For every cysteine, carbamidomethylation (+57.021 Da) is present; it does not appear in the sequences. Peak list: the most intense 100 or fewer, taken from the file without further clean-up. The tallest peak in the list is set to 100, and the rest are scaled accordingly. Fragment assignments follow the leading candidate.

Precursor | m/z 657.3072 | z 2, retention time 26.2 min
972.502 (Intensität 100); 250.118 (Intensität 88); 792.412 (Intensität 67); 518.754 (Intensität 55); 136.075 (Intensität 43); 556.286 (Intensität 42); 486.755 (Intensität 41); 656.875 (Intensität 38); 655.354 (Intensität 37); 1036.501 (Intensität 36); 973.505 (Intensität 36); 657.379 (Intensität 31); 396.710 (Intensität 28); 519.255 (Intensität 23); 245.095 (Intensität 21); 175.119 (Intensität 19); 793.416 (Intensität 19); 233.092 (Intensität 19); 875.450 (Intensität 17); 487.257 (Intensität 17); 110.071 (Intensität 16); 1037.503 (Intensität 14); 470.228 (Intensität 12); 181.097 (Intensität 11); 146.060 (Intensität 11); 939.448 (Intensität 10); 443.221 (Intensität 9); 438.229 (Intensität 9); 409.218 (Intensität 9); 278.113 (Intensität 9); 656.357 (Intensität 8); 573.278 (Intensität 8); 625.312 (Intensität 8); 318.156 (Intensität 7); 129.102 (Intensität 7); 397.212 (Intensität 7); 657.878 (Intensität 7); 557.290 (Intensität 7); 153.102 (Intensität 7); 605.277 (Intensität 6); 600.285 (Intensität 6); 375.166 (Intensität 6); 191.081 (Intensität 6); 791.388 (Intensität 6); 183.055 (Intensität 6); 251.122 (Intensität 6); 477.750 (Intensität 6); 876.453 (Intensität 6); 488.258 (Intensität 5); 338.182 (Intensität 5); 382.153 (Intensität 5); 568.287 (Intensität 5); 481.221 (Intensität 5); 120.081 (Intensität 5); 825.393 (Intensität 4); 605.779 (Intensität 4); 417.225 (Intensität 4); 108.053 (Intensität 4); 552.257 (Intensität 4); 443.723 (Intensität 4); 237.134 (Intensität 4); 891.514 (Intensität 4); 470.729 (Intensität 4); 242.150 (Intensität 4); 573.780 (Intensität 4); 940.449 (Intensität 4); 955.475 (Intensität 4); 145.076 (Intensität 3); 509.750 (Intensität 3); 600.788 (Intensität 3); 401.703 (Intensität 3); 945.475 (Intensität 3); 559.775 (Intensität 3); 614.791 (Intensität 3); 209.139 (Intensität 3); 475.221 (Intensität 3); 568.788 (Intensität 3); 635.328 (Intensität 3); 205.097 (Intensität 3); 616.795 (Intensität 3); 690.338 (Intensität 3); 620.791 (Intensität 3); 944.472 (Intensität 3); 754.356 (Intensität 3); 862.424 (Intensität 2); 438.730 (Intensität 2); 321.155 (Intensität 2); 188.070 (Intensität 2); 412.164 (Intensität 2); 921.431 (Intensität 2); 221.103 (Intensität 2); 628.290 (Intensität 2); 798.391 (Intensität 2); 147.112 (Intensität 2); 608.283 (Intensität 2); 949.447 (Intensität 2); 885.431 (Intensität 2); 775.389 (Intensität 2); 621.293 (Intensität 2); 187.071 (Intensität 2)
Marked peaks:
y1 +R	175.119
y2 +Y	338.182
y3 +A	409.218
y4 +F	556.286
y5 +V	655.354
y6 +H	792.412
y6++	396.710
y7 +M(ox)	939.448
y7++	470.228
y8 +P	1036.501
y8++	518.754
y9++ +Y	600.285
b2 +NY	278.113
b3 +P	375.166
y2-NH3	321.155
y6-NH3	775.389
y7-CH4SO	875.450
y7-CH4SO++	438.229
y8-CH4SO	972.502
y8-CH4SO++	486.755
y9-CH4SO++	568.287
a2	250.118
precursor-CH4SO++	625.312
HV-CO internal	209.139
HV internal	237.134
PM(ox) internal	245.095
PM(ox)H internal	382.153
PM(ox)HV internal	481.221
PM(ox)HVF internal	628.290
immonium H	110.071
immonium F	120.081
immonium Y	136.075
a2 iso1	251.122
y6++ iso1	397.212
y7-CH4SO++ iso1	438.730
y7++ iso1	470.729
y8-CH4SO++ iso1	487.257
y8++ iso1	519.255
y4 iso1	557.290
y9-CH4SO++ iso1	568.788
y9++ iso1	600.788
y5 iso1	656.357
y6 iso1	793.416
y7-CH4SO iso1	876.453
y7 iso1	940.449
y8-CH4SO iso1	973.505
y8 iso1	1037.503
Likeliest peptide: NYPM(ox)HVFAYR
ID confidence: confident
Could also be: none
Error: -1.8 ppm
Backbone bonds with an ion: 9 of 9
From protein: Peptidyl-glycine alpha-amidating monooxygenase (PAM, P19021)
Location: 226-235
Stretches of unproven order: none

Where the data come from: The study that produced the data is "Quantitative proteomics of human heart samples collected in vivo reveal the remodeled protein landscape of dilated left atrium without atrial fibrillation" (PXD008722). The sample analysed here came from Homo sapiens. Proteolysis was carried out with trypsin. Tandem mass spectra were obtained on Q Exactive by means of HCD fragmentation.